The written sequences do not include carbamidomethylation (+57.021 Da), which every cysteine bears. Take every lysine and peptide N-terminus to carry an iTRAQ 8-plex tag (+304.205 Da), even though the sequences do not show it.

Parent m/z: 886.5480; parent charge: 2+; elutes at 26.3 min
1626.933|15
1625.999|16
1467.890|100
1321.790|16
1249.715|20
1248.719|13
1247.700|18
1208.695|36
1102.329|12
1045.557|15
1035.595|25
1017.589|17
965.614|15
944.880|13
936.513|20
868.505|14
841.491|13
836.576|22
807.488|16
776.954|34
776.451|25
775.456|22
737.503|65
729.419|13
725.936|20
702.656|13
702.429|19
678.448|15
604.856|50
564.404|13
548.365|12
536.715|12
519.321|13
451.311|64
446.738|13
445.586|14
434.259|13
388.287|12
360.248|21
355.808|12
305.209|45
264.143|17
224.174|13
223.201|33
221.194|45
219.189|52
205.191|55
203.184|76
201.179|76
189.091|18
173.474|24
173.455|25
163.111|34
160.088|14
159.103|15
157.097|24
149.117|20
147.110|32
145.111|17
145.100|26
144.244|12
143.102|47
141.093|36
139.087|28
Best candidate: KVEENIK (prob. 0.98)
PTMs: only the fixed ones
Calculated monoisotopic mass: 1771.0972 Da
Mass error: -8.9 ppm
Cleavages seen: 6 of 6
Measured neutral mass: 1771.081 Da
Labelled peaks: 451.311 = y1, 564.404 = y2, 678.448 = y3, 807.488 = y4, 936.513 = y5, 1035.595 = y6, 737.503 = b1, 836.576 = b2, 965.614 = b3, 1208.695 = b5, 604.856 = b5^2, 1321.790 = b6, 1017.589 = y6-18, 305.209 = cleaved tag

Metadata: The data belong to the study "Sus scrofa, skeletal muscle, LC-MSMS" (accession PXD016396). The sample was obtained from Sus scrofa domesticus. Sample conditions: run type: fraction series; strain: Duroc x Landrace x Large White crossbred; material: longissimus dorsi skeletal muscle; multiplexed diets: control (1.31% lysine), lysine deficiency (0.83% lysine), lysine rescue, pooled reference; fraction: 8. The digesting enzyme was trypsin. Acquisition: HCD on Orbitrap Fusion.